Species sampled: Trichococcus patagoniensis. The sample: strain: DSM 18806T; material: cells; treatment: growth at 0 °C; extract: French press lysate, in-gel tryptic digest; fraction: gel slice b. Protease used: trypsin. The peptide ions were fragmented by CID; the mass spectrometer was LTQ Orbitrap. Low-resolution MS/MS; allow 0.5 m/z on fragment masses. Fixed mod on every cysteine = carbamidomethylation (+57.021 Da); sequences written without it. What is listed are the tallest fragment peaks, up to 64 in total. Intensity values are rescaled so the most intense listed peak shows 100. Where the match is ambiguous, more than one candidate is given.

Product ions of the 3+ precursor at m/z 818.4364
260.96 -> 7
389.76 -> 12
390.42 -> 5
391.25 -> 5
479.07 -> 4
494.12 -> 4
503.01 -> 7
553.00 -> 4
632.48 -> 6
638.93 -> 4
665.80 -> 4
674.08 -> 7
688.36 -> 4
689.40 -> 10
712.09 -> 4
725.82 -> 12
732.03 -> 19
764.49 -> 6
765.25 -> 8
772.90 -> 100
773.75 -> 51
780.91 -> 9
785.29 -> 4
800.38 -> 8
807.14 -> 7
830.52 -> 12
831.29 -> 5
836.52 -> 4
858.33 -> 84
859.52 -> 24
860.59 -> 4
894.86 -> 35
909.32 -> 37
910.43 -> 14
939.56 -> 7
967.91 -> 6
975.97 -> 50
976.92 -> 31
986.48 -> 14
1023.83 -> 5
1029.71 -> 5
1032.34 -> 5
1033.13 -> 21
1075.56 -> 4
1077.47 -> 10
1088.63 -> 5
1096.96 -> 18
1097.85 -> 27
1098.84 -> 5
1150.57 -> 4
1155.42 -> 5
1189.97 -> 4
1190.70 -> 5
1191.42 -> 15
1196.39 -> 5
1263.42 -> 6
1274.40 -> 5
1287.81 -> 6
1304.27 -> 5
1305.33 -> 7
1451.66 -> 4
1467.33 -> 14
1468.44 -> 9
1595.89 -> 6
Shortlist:
  LFELYKDPALNYKPEELSQR (prob. 99%)
PTMs: none
Chemical formula: C113H173N27O34
Mass error: +9.6 ppm
Intensity explained: 53%
Backbone bonds with an ion: 9 of 19
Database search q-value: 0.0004
Taxon: Trichococcus patagoniensis
Stretches of unproven order: E3-Y5, P8-A9, N11-Y12, P14-R20
Annotation:
m/z 260.96: b2
m/z 732.03: y18+++
m/z 772.90: y13++
m/z 780.91: y19+++
m/z 830.52: y14++
m/z 858.33: y7
m/z 859.52: y7 iso1
m/z 894.86: y15++
m/z 909.32: b7
m/z 910.43: b7 iso1
m/z 975.97: y16++ or b16++
m/z 986.48: y8
m/z 1077.47: b9
m/z 1096.96: y18++
m/z 1190.70: b10
m/z 1263.42: y10
m/z 1595.89: b13